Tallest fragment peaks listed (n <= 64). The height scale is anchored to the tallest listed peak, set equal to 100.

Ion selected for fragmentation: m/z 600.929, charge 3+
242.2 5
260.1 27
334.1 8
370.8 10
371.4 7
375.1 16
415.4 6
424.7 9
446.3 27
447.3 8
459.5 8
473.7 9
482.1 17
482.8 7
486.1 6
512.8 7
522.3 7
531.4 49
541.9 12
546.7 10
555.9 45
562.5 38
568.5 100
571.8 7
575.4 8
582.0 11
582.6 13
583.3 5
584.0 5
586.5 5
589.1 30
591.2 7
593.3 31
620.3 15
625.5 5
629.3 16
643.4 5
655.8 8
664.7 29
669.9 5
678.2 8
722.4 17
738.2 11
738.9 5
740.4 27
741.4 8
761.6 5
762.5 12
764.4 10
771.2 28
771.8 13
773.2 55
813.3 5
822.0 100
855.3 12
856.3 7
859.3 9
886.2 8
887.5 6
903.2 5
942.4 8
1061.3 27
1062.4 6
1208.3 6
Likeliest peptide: SAS(ph)FKEESDFFADLK (confidence 95%)
Modifications: phosphorylation on S3
Formula: C78H114N17O30P
Neutral mass: 1799.765 Da
Interpreted peaks: 260.1 y2 +LK; 446.3 y4 +AD; 593.3 y5 +F; 740.4 y6 +F; 370.8 y6^2; 855.3 y7 +D; 942.4 y8 +S; 738.2 y12^2; 822.0 y13^2 +S(ph); 859.3 b7; 473.7 b8^2 +S; 1061.3 b9 +D; 531.4 b9^2; 1208.3 b10 +F; 678.2 b11^2 +F; 771.2 b13^2 +AD; 242.2 y2-H2O; 575.4 y5-H2O; 655.8 y11-H2O^2; 773.2 y13-H3PO4^2; 424.7 b8-H3PO4^2; 482.1 b9-H3PO4^2; 522.3 b9-H2O^2; 555.9 b10-H3PO4^2; 629.3 b11-H3PO4^2; 375.1 y3 or b4-H3PO4; 664.7 b12-H3PO4^2 or y11^2; 722.4 b13-H3PO4^2 or y6-H2O; 568.5 precursor-H3PO4^3; 447.3 y4 M+1; 741.4 y6 M+1; 856.3 y7 M+1; 1062.4 b9 M+1

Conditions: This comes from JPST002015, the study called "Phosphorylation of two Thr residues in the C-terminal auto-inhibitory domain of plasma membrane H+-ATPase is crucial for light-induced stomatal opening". Material from Arabidopsis thaliana was analysed. The protease here was trypsin. Acquired on LTQ Orbitrap. Fragment m/z values are accurate only to about 0.5.